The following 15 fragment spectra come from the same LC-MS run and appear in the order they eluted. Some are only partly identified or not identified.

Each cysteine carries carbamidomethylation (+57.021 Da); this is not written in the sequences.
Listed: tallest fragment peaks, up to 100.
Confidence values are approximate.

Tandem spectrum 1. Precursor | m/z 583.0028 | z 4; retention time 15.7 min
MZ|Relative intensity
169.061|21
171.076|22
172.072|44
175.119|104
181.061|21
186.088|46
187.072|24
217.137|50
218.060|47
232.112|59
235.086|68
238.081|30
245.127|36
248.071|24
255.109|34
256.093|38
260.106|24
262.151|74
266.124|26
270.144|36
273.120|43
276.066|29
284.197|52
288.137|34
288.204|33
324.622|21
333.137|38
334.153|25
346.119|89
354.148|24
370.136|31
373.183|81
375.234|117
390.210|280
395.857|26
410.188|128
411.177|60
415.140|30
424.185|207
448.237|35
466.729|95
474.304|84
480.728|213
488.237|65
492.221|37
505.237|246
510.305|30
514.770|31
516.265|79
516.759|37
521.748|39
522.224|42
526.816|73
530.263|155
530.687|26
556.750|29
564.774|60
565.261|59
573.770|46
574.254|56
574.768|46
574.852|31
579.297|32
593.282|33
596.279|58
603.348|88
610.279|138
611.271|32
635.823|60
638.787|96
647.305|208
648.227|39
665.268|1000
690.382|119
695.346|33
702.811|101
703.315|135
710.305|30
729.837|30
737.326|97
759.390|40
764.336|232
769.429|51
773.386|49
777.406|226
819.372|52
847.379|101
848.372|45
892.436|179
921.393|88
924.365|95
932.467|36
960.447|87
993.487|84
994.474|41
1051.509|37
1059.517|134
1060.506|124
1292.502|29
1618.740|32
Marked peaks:
175.119	y1 +R
262.151	y2 +S
390.210	y3 +Q
505.237	y4 +D
665.268	y5 +C
333.137	y5²⁺
764.336	y6 +V
924.365	y7 +C
411.177	b3 +LCH
710.305	b6 +QNG
424.185	b7²⁺ +H
960.447	b8 +L
480.728	b8²⁺
1059.517	b9 +V
530.263	b9²⁺
610.279	b10²⁺ +C
638.787	b11²⁺ +G
702.811	b12²⁺ +Q
522.224	b13³⁺ +C
245.127	y2-NH3
373.183	y3-NH3
324.622	y5-NH3²⁺
521.748	b9-NH3²⁺
172.072	int NG
186.088	int GQ
218.060	int CG
232.112	int VC-CO
248.071	int CD-CO
260.106	int VC
266.124	int HQ
276.066	int CD
346.119	int CGQ
703.315	b12²⁺+i
What it could be:
  LCHQNGHLVCGQCVCDQSR as its M+1 isotope, firm
Backbone bonds with an ion: 14 of 18

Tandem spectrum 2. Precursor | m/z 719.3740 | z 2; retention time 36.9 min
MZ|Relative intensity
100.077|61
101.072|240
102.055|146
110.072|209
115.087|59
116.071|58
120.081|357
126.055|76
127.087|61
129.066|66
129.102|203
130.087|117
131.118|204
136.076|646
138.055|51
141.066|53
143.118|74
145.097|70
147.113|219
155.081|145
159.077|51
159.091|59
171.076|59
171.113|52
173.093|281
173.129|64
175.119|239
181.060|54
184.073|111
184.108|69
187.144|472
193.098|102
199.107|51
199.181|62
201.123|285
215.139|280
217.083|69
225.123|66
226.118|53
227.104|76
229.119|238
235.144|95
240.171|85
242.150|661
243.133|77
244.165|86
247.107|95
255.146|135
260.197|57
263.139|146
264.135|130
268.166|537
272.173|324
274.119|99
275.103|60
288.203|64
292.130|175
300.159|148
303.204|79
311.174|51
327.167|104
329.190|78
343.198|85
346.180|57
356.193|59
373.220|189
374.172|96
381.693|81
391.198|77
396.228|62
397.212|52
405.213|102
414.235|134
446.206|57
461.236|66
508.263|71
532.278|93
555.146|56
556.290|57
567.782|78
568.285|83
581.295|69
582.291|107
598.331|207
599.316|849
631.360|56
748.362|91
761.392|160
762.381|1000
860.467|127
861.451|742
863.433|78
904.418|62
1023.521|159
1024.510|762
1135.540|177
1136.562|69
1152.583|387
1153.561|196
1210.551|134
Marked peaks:
175.119	y1 +R
272.173	y2 +P
373.220	y3 +T
599.316	y5 +PQ[Deamidated]
762.381	y6 +Y
381.693	y6²⁺
861.451	y7 +V
1024.510	y8 +Y
173.093	b2 +AT
414.235	b4 +IQ
255.146	y2-NH3
356.193	y3-NH3
582.291	y5-NH3
1135.540	y9-NH3
567.782	y9-H2O²⁺
155.081	b2-H2O
268.166	b3-H2O
396.228	b4-H2O
397.212	b4-NH3
145.097	a2
171.113	int TP-CO
187.144	int TI-CO
199.107	int TP
215.139	int TI
227.104	int PQ[Deamidated]
235.144	int YV-CO
242.150	int IQ
263.139	int YV
264.135	int QY-CO
292.130	int QY
343.198	int TIQ
391.198	int QYV
405.213	int IQY
101.072	immonium Q
136.076	immonium Y
568.285	y9-H2O²⁺+i
What it could be:
  ATIQYVYPQ[Deamidated]TPR, firm
Backbone bonds with an ion: 8 of 11

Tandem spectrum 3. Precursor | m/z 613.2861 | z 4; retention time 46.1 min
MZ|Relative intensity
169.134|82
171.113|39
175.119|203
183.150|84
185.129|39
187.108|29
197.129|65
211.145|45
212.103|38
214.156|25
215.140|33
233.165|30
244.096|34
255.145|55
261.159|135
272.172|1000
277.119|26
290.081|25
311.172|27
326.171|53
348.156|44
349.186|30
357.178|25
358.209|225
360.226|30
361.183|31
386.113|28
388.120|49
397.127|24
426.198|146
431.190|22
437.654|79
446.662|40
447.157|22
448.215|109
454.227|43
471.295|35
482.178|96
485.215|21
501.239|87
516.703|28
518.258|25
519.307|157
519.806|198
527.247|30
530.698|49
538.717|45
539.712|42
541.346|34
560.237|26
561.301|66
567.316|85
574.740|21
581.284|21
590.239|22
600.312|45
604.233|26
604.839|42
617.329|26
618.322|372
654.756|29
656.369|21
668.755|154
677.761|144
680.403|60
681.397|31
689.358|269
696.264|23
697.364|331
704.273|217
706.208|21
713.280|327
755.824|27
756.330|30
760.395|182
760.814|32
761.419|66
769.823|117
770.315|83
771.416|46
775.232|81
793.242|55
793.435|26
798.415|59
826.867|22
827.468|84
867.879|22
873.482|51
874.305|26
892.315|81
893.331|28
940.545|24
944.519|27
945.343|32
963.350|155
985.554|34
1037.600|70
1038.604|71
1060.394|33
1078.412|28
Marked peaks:
175.119	y1 +R
272.172	y2 +P
501.239	y4 +ND
600.312	y5 +V
697.364	y6 +P
349.186	y6²⁺
798.415	y7 +T
290.081	b2 +EC
1078.412	b9
677.761	b11²⁺ +FE
713.280	b12²⁺ +A
769.823	b13²⁺ +L
255.145	y2-NH3
386.113	b3-H2O
1060.394	b9-H2O
530.698	b9-H2O²⁺
604.233	b10-H2O²⁺
668.755	b11-H2O²⁺
704.273	b12-H2O²⁺
760.814	b13-H2O²⁺
867.879	b15-H2O²⁺
311.172	int PVN
348.156	int FEA
426.198	int PVND
485.215	int HFEA
What it could be:
  ECNEGDHVHFEALITPVNDPR as its M+1 isotope, firm
Backbone bonds with an ion: 11 of 20

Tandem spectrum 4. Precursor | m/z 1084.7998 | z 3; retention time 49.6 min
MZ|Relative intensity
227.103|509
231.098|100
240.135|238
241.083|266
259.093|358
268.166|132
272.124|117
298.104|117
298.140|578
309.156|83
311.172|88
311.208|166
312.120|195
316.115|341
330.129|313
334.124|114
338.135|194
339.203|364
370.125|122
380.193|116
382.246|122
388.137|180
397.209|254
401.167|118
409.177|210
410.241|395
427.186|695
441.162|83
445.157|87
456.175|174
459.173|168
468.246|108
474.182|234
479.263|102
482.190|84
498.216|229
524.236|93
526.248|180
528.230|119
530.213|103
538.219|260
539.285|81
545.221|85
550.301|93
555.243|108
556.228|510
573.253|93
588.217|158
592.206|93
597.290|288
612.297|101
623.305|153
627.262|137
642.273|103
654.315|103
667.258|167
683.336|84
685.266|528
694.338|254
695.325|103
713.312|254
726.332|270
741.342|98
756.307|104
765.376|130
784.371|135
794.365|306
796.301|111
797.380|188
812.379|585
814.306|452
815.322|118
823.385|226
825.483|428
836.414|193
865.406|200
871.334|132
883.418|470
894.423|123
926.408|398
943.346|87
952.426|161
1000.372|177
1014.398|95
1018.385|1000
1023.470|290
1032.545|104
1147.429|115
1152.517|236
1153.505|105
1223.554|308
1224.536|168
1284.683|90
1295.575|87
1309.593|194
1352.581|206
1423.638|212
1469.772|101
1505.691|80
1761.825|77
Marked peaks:
334.124	y3 +EGE
592.206	y5 +EE
1018.385	y9
1147.429	y10 +E
316.115	b3 +AED
474.182	b5 +SA
642.273	b7 +PA
713.312	b8 +A
812.379	b9 +V
883.418	b10 +A
1309.593	b14
445.157	y4-H2O
1000.372	y9-H2O
298.104	b3-H2O
456.175	b5-H2O
794.365	b9-H2O
865.406	b10-H2O
240.135	int APA
268.166	int VAP
272.124	int AEA
298.140	int APE
311.172	int APAA
312.120	int EAE-H2O
330.129	int EAE
339.203	int PAAV
370.125	int EEE-H2O
388.137	int EEE
397.209	int VAPE
401.167	int AEEA
410.241	int PAAVA
427.186	int PEAE
459.173	int EEAE
524.236	int PEAEP
526.248	int PVAEE
556.228	int PEAEE
597.290	int PVAEEA
623.305	int PEAEPV
685.266	int PEAEEE
What it could be:
  AEDSAPAAVAPEAEPVAEEAEAEPEAEEEEGE, good
Backbone bonds with an ion: 11 of 31

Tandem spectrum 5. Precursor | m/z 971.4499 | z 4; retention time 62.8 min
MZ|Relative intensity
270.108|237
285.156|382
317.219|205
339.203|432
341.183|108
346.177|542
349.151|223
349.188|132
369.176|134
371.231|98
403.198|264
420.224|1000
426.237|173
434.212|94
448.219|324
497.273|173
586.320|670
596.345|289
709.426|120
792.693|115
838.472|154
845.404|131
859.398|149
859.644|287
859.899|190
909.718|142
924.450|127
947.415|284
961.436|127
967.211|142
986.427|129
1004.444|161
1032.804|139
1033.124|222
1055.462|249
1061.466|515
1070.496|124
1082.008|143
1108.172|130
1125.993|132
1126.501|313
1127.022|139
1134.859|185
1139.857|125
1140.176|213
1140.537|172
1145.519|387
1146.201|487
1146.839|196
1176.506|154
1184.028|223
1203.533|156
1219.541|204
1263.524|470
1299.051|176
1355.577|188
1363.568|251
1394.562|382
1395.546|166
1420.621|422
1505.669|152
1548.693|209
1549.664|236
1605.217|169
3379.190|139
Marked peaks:
317.219	y3 +VAK
586.320	y6 +PGD
947.415	y9 +CSN
1004.444	y10 +G
1061.466	y11 +G
1176.506	y12 +D
1263.524	y13 +S
1394.562	y14 +M
986.427	y20²⁺
1125.993	y23²⁺ +AAH
1299.051	y26²⁺ +CAD
1363.568	y27²⁺ +E
1548.693	y31²⁺
1032.804	y31³⁺
1605.217	y32²⁺ +L
1070.496	y32³⁺
1145.519	y34³⁺ +PQ
285.156	b4
448.219	b5 +Y
420.224	a5
270.108	int PGD
339.203	int PQL
369.176	int PGDV
371.231	int LSAV
426.237	int PQLS
497.273	int PQLSA
1126.501	y23²⁺+i
What it could be:
  AGVGYPQLSAVLECADAAHGLNGHVMSDGGCSNPGDVAK as its M+1 isotope, good
Backbone bonds with an ion: 16 of 38

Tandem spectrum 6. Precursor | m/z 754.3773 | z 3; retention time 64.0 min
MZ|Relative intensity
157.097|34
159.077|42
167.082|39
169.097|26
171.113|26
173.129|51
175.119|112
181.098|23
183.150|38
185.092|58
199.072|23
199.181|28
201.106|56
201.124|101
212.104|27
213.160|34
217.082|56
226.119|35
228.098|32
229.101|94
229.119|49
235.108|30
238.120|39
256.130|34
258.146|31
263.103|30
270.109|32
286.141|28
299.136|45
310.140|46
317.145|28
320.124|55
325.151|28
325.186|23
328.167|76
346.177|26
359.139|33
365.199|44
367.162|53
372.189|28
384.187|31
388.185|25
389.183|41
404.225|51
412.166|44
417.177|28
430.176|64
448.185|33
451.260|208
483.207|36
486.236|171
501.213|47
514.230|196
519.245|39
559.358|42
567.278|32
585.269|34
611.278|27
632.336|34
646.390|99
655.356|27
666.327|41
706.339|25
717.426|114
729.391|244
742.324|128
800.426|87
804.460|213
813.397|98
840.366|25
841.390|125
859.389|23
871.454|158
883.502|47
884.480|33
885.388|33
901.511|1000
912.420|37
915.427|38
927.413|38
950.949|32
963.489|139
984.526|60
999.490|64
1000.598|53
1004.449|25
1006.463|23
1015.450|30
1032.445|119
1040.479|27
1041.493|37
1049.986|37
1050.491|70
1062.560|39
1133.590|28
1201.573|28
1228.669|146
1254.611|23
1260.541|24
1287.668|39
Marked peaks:
175.119	y1 +R
559.358	y5
646.390	y6 +S
717.426	y7 +A
804.460	y8 +S
901.511	y9 +P
451.260	y9²⁺
1228.669	y12 +PMV
871.454	y17²⁺
159.077	b2 +AS
317.145	b4 +AS
448.185	b5 +M
1032.445	b11
1260.541	b13 +PM
883.502	y9-H2O
884.480	y9-NH3
963.489	y19-H2O²⁺
212.104	b3-H2O
299.136	b4-H2O
430.176	b5-H2O
501.213	b6-H2O
1004.449	a11
157.097	int PS-CO
167.082	int PS-H2O
169.097	int AP
185.092	int PS
201.106	int PM-CO
229.101	int PM
238.120	int PSA-H2O
256.130	int PSA
270.109	int PDG
310.140	int PPD
320.124	int DGF
328.167	int PMV
367.162	int PPDG
417.177	int PDGF
514.230	int PPDGF
What it could be:
  ASASMAPPDGFPMVPSASSALIR as its M+1 isotope, firm
Backbone bonds with an ion: 12 of 22

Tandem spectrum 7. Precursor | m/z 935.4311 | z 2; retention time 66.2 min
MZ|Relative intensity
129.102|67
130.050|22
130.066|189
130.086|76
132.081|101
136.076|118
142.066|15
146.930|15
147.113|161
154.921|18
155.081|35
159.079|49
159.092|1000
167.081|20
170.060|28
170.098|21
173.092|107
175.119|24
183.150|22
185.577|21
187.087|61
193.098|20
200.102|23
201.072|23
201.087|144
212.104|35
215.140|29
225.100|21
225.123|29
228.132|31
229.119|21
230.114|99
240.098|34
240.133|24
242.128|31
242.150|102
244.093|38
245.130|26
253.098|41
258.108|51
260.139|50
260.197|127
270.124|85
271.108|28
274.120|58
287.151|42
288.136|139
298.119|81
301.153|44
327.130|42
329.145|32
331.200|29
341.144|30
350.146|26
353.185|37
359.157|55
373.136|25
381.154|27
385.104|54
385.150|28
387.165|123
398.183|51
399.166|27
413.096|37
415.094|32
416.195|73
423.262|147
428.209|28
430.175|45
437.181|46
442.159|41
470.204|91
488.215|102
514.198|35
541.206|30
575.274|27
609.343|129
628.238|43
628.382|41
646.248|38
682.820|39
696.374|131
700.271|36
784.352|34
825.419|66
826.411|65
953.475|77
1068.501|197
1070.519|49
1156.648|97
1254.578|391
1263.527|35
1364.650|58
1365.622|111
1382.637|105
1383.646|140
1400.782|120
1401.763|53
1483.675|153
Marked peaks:
147.113	y1 +K
260.197	y2 +L
423.262	y3 +Y
609.343	y4 +W
696.374	y5 +S
825.419	y6 +E
953.475	y7 +Q
1068.501	y8 +D
1254.578	y9 +W
1382.637	y10 +Q
1483.675	y11 +T
201.087	b2 +AE
387.165	b3 +W
488.215	b4 +T
129.102	y1-H2O
130.086	y1-NH3
1365.622	y10-NH3
682.820	y10-H2O²⁺
470.204	b4-H2O
784.352	b6-H2O
173.092	a2
212.104	int TQ-H2O
230.114	int TQ
240.098	int QE-H2O
244.093	int DQ
258.108	int QE
260.139	int WT-CO
270.124	int WT-H2O
274.120	int SW
288.136	int WT
373.136	int DQE
398.183	int WTQ-H2O
416.195	int WTQ
430.175	int QWD
437.181	int SWY
136.076	immonium Y
159.092	immonium W
1383.646	y10+i
What it could be:
  AEWTQWDQESWYLK, firm
Backbone bonds with an ion: 12 of 13

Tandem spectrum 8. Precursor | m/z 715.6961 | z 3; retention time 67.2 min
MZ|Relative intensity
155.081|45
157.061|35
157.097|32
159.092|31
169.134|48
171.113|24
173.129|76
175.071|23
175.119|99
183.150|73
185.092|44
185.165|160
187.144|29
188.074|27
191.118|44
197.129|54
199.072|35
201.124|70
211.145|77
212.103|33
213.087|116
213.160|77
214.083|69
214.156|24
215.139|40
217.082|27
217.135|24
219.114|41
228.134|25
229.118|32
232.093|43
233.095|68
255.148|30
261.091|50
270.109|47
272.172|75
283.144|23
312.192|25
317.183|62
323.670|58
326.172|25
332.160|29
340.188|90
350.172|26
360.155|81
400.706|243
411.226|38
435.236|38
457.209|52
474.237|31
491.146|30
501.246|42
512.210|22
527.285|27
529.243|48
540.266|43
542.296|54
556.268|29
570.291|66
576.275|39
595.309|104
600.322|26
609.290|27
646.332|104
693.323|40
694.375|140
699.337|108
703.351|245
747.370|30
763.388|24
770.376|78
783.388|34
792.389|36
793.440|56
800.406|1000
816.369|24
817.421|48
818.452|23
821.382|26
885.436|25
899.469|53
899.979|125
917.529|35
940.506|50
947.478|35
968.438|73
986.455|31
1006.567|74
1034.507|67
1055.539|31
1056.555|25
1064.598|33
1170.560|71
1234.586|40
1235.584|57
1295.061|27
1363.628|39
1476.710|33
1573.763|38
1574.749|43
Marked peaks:
175.119	y1 +R
272.172	y2 +P
435.236	y3 +Y
646.332	y5 +PN
323.670	y5²⁺
703.351	y6 +G
800.406	y7 +P
400.706	y7²⁺
947.478	y8 +F
474.237	y8²⁺
1034.507	y9 +S
1234.586	y11 +AE
1363.628	y12 +E
1476.710	y13 +L
1573.763	y14 +P
213.160	b2 +IV
255.148	y2-NH3
609.290	y11-NH3²⁺
185.165	a2
332.160	int SFP
340.188	int PLE
360.155	int PDF
411.226	int PLEA
457.209	int PDFP
529.243	int PGPNY
540.266	int PLEAE
570.291	int PDFPL
699.337	int PDFPLE
1235.584	y11+i
What it could be:
  IVPDFPLEAESFPGPNYPR, firm
Backbone bonds with an ion: 13 of 18

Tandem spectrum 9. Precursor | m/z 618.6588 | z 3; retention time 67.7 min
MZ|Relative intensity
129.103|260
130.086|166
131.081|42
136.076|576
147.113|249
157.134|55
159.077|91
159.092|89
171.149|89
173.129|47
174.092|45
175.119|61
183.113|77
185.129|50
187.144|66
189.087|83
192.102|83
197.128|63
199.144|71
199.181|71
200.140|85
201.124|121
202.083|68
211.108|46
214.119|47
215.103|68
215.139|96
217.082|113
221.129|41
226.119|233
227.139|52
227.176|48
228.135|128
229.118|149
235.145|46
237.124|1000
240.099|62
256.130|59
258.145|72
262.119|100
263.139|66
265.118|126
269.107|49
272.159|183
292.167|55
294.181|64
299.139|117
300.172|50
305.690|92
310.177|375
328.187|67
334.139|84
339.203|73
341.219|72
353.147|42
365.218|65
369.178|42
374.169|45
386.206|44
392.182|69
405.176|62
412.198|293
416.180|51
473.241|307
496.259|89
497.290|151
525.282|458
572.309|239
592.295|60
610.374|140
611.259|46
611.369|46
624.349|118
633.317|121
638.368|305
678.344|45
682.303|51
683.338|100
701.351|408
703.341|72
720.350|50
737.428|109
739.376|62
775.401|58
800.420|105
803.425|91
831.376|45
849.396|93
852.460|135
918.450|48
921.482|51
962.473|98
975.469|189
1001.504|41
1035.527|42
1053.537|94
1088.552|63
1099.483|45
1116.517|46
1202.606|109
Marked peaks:
147.113	y1 +K
294.181	y2 +F
365.218	y3 +A
183.113	y3²⁺
496.259	y4 +M
633.317	y5 +H
803.425	y7 +GI
918.450	y8 +D
975.469	y9 +G
1088.552	y10 +L
1202.606	y11 +N
265.118	b2 +TY
129.103	y1-H2O
130.086	y1-NH3
334.139	b3-H2O
405.176	b4-H2O
237.124	a2
272.159	int SAL
341.219	int LLN
136.076	immonium Y
What it could be:
  TYSALLNLGDGIHMAFK as its M+3 isotope, firm
Backbone bonds with an ion: 11 of 16
Looks chimeric with: IPQWIVDSNVEVYYK, 3+, precursor 618.32. Ions: y2 310.177, b3 339.203, y3 473.241, b4 525.282, y4 572.309, b5 638.368, y5 701.351, y6 800.420, b7 852.460, b9 1053.537, y9 1116.517

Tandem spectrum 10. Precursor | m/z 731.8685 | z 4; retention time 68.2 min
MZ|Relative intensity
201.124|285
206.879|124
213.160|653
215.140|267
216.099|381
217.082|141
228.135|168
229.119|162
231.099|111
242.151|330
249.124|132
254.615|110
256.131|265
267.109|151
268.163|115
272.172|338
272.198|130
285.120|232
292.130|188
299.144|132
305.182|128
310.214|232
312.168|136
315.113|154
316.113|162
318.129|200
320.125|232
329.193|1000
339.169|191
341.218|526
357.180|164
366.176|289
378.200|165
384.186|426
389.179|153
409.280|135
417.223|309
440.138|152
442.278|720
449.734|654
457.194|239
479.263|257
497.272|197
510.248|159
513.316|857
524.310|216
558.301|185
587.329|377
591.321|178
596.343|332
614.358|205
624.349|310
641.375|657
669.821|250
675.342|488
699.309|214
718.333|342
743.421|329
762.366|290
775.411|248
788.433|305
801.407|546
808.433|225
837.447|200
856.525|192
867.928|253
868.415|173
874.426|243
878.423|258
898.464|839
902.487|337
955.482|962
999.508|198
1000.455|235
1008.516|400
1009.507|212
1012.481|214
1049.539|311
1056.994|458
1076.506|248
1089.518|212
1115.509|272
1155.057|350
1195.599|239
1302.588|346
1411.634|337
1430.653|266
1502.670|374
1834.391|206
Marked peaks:
272.172	y2 +PR
329.193	y3 +G
442.278	y4 +L
513.316	y5 +A
641.375	y6 +Q
801.407	y7 +C
898.464	y8 +P
449.734	y8²⁺
955.482	y9 +G
1115.509	y10 +C
1430.653	y12 +EW
1000.455	y17²⁺
1056.994	y18²⁺ +I
1155.057	y20²⁺ +PV
213.160	b2 +VI
341.218	b3 +Q
614.358	b6 +SSV
312.168	y3-NH3
624.349	y6-NH3
1195.599	y21-H2O²⁺
497.272	b5-H2O
596.343	b6-H2O
216.099	int QS
242.151	int IQ
310.214	int PVI
315.113	int CGP
409.280	int VPVI
524.310	int PVIVD
What it could be:
  VIQSSVPVIVDFHAEWCGPCQALGPR as its M+2 isotope, firm
Backbone bonds with an ion: 15 of 25

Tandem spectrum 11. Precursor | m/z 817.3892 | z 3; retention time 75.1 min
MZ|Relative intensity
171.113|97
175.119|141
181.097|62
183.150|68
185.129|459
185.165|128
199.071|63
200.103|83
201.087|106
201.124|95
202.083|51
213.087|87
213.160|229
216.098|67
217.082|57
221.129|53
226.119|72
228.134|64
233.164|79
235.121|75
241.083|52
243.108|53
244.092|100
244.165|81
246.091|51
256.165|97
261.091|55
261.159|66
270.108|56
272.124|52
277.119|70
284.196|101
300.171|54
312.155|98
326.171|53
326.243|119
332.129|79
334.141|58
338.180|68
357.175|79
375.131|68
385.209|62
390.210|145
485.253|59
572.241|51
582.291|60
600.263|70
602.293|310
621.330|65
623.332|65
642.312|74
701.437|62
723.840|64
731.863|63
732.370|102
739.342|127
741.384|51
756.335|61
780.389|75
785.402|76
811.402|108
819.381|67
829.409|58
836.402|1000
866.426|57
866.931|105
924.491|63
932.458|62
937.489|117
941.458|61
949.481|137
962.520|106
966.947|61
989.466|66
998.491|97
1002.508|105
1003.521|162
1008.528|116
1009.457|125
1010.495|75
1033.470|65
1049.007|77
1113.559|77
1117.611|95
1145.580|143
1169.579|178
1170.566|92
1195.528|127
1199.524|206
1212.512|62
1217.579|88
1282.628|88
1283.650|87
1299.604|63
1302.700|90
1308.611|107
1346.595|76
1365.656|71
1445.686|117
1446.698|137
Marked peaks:
175.119	y1 +R
390.210	y3 +TN
602.293	y5 +PD
739.342	y6 +H
836.402	y7 +P
949.481	y8 +I
1169.579	y10 +GY
1445.686	y12 +FE
966.947	y16²⁺
185.129	b2 +LA
256.165	b3 +A
385.209	b4 +E
819.381	y7-NH3
932.458	y8-NH3
272.124	int AAE
332.129	int AEM
334.141	int FEG
357.175	int NEI
375.131	int MNE
1446.698	y12+i
What it could be:
  LAAEMMNEIFEGYIPHPDTNR as its M+2 isotope, firm
Backbone bonds with an ion: 12 of 20

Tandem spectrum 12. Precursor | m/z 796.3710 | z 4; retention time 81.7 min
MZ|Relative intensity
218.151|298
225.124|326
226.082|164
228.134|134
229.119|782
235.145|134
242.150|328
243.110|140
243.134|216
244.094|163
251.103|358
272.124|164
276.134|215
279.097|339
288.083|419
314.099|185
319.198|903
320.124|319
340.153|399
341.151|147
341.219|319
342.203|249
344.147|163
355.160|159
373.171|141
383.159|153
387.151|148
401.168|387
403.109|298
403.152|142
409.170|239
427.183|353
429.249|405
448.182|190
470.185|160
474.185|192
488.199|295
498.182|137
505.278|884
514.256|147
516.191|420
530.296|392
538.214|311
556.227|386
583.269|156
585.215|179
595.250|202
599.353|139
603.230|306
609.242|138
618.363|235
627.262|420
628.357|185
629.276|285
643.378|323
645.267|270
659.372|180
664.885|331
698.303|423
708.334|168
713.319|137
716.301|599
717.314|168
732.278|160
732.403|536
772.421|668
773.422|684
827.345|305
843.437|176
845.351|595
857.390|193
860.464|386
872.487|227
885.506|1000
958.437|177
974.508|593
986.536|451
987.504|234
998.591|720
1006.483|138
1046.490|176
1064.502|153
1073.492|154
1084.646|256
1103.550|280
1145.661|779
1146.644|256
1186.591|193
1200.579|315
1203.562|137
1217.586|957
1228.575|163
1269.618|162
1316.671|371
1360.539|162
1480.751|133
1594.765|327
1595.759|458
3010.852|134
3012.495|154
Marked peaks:
218.151	y2 +AK
319.198	y3 +T
505.278	y4 +W
618.363	y5 +L
732.403	y6 +N
860.464	y7 +Q
974.508	y8 +N
1103.550	y9 +E
1217.586	y10 +N
1316.671	y11 +V
1594.765	y13 +DY
243.134	b2 +EI
645.267	b6
716.301	b7 +A
845.351	b8 +E
958.437	b9 +L
1360.539	b13
843.437	y7-NH3
1200.579	y10-NH3
225.124	b2-H2O
340.153	b3-H2O
427.183	b4-H2O
556.227	b5-H2O
627.262	b6-H2O
698.303	b7-H2O
827.345	b8-H2O
272.124	int EAA
288.083	int DGD
342.203	int DLI
344.147	int DDL
401.168	int EAAE
403.109	int DGDD
1595.759	y13+i
What it could be:
  EIDSEAAELDGDDLIDYVNENQNLWTAK as its M+2 isotope, firm
Backbone bonds with an ion: 17 of 27

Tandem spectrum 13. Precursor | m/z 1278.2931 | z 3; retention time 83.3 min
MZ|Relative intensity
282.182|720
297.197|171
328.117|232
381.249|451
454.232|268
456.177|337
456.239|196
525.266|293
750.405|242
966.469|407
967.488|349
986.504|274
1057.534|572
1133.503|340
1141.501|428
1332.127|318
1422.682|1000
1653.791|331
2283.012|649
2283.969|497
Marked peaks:
750.405	y8
966.469	y10 +SE
1422.682	y14
1141.501	y22²⁺
986.504	b9
1057.534	b10 +A
282.182	int AIP
328.117	int PDD
381.249	int PIAV
454.232	int PLNE
456.177	int PDDQ
525.266	int PLNEA
What it could be:
  YNPLNEALAAIPIAVPDDQSSTEPMDISEGSITSGTK as its M+1 isotope, tentative

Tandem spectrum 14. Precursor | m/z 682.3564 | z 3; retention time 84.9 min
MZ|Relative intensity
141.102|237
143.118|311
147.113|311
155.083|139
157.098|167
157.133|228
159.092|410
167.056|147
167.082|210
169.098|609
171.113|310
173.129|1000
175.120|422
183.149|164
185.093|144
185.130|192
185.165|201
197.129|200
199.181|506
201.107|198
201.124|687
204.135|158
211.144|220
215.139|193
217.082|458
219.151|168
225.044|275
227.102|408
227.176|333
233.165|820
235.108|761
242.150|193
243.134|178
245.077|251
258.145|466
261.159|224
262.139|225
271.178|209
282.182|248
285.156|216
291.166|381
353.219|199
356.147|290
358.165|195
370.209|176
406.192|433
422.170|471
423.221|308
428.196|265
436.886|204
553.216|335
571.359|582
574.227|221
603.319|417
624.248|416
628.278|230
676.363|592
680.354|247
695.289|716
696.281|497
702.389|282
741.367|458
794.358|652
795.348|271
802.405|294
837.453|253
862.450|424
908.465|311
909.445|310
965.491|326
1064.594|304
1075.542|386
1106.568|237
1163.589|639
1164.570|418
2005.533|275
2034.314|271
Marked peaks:
147.113	y1 +K
262.139	y2 +D
422.170	y3 +C
553.216	y4 +M
624.248	y5 +A
695.289	y6 +A
794.358	y7 +V
1075.542	y10 +PAI
227.176	b2 +LL
1064.594	b10
199.181	a2
What it could be:
  LLPMAQEALPAIVAAMCDK as its M+3 isotope, good
  LLPMAQ[Deamidated]EALPAIVAAMCDK as its M+2 isotope, speculative
Backbone bonds with an ion: 10 of 18

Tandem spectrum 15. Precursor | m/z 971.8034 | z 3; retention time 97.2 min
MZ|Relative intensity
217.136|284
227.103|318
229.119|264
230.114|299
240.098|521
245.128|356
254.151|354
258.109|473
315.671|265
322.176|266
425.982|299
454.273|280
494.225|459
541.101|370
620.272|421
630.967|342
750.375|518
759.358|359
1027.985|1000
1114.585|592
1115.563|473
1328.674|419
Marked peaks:
750.375	y6
1114.585	y9 +HQV
1027.985	y17²⁺
258.109	b2 +QE
759.358	y13-NH3²⁺
240.098	b2-H2O
494.225	b5-NH3
230.114	a2
227.103	int EP
229.119	int EV
245.128	int FP
254.151	int PVG
What it could be:
  QEPVGISFPEFFDAAYHQVFEVAER as its M+1 isotope, tentative

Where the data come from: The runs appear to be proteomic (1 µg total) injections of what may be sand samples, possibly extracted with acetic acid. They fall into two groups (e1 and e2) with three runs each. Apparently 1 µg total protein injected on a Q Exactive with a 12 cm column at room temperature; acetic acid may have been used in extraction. The digestion used trypsin. The fragmentation method was HCD.